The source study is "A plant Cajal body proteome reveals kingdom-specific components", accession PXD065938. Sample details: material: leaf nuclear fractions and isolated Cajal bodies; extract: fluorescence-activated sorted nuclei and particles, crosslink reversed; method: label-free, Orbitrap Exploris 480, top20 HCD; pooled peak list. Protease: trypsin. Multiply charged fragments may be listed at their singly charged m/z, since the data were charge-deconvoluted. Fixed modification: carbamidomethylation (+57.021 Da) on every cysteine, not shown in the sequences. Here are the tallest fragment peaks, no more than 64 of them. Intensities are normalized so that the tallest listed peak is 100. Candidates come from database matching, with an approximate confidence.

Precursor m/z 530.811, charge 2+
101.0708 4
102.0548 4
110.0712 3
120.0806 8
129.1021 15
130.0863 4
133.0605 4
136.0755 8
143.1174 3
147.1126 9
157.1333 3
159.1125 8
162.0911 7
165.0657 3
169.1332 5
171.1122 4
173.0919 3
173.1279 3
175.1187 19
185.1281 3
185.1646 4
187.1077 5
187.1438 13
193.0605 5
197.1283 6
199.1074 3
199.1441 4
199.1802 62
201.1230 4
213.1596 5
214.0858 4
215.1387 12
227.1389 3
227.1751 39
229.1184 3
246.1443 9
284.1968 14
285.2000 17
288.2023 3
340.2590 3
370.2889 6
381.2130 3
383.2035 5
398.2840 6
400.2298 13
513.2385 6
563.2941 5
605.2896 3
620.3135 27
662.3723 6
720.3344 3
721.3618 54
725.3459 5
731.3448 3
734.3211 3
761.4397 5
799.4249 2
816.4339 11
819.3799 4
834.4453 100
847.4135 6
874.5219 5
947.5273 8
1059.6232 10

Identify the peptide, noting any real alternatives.
IILTGYPQR, probability 99%

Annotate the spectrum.
  101.0708 imm(Q)
  136.0755 imm(Y)
  175.1187 y1
  187.1438 internal-LT-CO
  197.1283 internal-LT-H2O
  199.1802 a2
  215.1387 internal-LT
  227.1751 b2
  340.2590 b3
  383.2035 y3-NH3
  400.2298 y3
  563.2941 y4
  620.3135 y5
  721.3618 y6
  816.4339 y7-H2O
  834.4453 y7
  947.5273 y8

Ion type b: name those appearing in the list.
b2 and b3.

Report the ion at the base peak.
Peak m/z 834.4453 -> y7: the last 7 residues (LTGYPQR), charge 1+.

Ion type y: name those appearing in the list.
y1, y3, y4, y5, y6, y7 and y8.